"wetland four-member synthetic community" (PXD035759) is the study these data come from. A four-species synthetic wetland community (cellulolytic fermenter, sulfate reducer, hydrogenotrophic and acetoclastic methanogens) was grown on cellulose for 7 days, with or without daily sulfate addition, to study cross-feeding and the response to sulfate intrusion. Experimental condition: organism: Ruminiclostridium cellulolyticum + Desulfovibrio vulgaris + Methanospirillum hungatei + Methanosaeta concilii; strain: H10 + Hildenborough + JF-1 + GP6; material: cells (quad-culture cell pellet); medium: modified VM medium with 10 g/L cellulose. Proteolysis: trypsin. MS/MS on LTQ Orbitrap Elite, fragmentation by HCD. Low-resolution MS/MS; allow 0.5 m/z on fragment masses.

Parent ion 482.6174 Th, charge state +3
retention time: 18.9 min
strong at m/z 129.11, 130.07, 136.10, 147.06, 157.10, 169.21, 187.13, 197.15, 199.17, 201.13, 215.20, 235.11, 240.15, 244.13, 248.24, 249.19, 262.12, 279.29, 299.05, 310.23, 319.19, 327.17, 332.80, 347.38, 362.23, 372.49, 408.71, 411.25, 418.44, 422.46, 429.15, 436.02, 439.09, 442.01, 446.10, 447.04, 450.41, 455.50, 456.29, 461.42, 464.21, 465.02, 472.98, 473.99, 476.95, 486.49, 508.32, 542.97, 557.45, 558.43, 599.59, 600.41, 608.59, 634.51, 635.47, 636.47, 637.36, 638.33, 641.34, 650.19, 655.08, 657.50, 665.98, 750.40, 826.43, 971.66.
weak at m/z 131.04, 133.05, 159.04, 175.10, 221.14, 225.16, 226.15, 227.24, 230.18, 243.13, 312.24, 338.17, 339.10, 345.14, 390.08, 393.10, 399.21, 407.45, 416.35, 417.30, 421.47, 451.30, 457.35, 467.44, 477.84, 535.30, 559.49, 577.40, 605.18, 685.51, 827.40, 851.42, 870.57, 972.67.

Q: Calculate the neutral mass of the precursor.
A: The expression (m/z − 1.00728) × 3 evaluates to 1444.830 Da.

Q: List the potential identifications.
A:
1. M(+15.99)TLITGQKPIVTK [99%]

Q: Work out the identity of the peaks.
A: 147.06 -> y1 | 248.24 -> y2 | 347.38 -> y3 | 557.45 -> y5 | 685.51 -> y6 | 407.45 -> y7++ | 870.57 -> y8 | 436.02 -> y8++ | 971.66 -> y9 | 486.49 -> y9++ | 542.97 -> y10++ | 599.59 -> y11++ | 362.23 -> b3 | 129.11 -> y1-H2O | 221.14 -> a2 | 476.95 -> p-H2O+++ | 558.43 -> y5 isotope | 972.67 -> y9 isotope

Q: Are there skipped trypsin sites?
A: Missed sites: 0.

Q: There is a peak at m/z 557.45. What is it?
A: Identity of m/z 557.45: y5 - the last 5 residues (PIVTK), charge 1+.

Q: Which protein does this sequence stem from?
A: Large ribosomal subunit protein uL5 (rplE, B8I7Z1, Ruminiclostridium cellulolyticum), residues 57 to 69.